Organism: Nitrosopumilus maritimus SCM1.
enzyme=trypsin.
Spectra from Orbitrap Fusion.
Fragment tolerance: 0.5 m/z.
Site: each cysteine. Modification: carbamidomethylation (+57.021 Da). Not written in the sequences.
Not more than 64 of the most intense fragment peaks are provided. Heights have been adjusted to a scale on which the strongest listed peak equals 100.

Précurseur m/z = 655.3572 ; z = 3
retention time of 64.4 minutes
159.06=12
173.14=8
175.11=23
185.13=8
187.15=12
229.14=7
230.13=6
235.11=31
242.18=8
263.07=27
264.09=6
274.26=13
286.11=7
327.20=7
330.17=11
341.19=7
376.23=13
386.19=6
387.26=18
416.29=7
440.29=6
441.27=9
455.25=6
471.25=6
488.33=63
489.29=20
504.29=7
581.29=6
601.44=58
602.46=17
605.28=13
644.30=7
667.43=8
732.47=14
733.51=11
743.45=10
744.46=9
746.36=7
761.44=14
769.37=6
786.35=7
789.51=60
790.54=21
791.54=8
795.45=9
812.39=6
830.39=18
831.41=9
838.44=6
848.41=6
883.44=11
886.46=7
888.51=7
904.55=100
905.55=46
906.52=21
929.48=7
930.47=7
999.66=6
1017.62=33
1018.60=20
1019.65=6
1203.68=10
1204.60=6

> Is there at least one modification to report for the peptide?
No, none to report.

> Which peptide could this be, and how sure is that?
  DFIQTGVSVIDGMITLVR (very high)

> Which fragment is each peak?
- 175.11: y1 +R
- 274.26: y2 +V
- 387.26: y3 +L
- 488.33: y4 +T
- 601.44: y5 +I
- 732.47: y6 +M
- 789.51: y7 +G
- 904.55: y8 +D
- 1017.62: y9 +I
- 1203.68: y11 +SV
- 263.07: b2 +DF
- 376.23: b3 +I
- 504.29: b4 +Q
- 605.28: b5 +T
- 761.44: b7 +GV
- 848.41: b8 +S
- 471.25: y4-NH3
- 999.66: y9-H2O
- 644.30: b6-H2O
- 743.45: b7-H2O
- 830.39: b8-H2O
- 929.48: b9-H2O
- 235.11: a2
- 489.29: y4 isotope
- 790.54: y7 isotope
- 905.55: y8 isotope
- 1018.60: y9 isotope
- 1204.60: y11 isotope